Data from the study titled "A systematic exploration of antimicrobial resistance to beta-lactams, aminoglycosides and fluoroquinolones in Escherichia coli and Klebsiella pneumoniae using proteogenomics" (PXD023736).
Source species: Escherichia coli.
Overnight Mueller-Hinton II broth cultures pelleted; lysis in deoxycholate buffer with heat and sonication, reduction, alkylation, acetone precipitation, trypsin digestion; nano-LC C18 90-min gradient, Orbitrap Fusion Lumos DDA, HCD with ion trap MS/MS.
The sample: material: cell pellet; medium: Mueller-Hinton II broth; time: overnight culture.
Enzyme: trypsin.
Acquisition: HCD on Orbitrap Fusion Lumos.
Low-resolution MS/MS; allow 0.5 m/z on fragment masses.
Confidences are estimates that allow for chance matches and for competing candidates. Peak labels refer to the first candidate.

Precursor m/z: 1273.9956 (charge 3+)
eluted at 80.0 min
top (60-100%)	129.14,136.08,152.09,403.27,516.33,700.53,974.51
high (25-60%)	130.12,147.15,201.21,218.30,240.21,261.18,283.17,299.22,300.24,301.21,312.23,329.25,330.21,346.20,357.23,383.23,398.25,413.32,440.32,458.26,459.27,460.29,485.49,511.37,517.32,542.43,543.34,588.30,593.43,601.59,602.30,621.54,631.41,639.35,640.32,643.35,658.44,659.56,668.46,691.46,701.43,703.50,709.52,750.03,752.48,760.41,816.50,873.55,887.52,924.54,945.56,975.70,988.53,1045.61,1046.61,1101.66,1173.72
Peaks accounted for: y1 +K at 147.15 | y2 +A at 218.30 | y3 +Q at 346.20 | y4 +G at 403.27 | y5 +L at 516.33 | y6 +D at 631.41 | y7 +E at 760.41 | y8 +L at 873.55 | y9 +T at 974.51 | y10 +A at 1045.61 | y11 +K at 1173.72 | b5 at 588.30 | b7 +DI at 816.50 | b8 +A at 887.52 | b10 +TL at 1101.66 | b14++ at 709.52 | y1-H2O at 129.14 | b3-H2O or y3-NH3 at 329.25 | y9 isotope at 975.70 | y10 isotope at 1046.61
Assignment: KAM(+15.99)LQDIATLTGGTVISEEIGMELEKATLEDLGQAK
Confidence: 0.99
Mods: oxidation on M3
Chemical formula: C163H279N41O59S2
Precursor mass error: +3.0 ppm
Backbone bonds with an ion: 16 of 35
Protein match: Chaperonin GroEL (groEL, P0A6F7)
Residues: 286-321
Taxon: Escherichia coli
Measured neutral mass: 3818.965 Da
Order not shown by the fragments: K1-Q5, D6-I7, T9-L10, T11-T14, V15-E25